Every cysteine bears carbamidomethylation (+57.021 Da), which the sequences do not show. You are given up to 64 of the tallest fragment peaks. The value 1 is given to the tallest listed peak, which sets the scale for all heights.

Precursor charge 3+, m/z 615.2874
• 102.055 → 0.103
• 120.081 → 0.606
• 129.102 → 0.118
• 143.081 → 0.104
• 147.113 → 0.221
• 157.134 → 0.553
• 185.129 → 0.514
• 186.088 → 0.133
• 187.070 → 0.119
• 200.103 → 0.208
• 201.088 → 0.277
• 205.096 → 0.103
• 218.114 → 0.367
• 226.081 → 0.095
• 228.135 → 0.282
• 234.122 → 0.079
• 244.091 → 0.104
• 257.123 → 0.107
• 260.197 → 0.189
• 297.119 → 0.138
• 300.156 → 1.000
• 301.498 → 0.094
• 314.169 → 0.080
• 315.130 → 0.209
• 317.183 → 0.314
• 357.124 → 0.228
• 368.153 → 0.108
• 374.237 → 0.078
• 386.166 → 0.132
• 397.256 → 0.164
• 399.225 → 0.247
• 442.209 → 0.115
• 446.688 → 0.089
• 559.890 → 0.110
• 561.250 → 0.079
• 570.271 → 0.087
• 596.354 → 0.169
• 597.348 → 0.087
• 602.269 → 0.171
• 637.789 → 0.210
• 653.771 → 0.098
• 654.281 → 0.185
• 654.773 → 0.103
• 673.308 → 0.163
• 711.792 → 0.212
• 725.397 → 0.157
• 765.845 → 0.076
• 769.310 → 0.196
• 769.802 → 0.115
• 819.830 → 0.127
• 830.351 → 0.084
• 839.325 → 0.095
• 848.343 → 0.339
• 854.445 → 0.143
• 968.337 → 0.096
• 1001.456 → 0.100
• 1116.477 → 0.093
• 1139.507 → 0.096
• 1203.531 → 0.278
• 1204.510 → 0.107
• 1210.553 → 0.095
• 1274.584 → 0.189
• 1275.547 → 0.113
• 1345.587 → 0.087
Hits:
  LAENAAASDM[Oxidation]EEAQHLK (99%)
Mods: oxidation on M10 | Intensity explained: 37% | Cleavages seen: 11 of 16 | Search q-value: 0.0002 | From protein: Ribosome binding protein 1 (RRBP1, A0A8V0Z8S8)
Marked peaks: 102.055 (Imm-E), 129.102 (y1-18), 147.113 (y1), 157.134 (a2), 185.129 (b2), 257.123 (internal NAA), 260.197 (y2), 297.119 (internal AEN-18), 314.169 (b3), 315.130 (internal AEN), 386.166 (internal AENA), 397.256 (y3), 570.271 (y10-64^2+), 596.354 (y5), 602.269 (y10^2+), 637.789 (y11^2+), 673.308 (y12^2+), 725.397 (y6), 765.845 (y14^2+), 854.445 (y7), 1203.531 (y10), 1274.584 (y11), 1345.587 (y12)

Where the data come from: Sample conditions: organism: Gallus gallus; fraction: high-pH fraction 7. The proteins had been digested by trypsin. MS2 spectra: HCD, acquired on Q Exactive.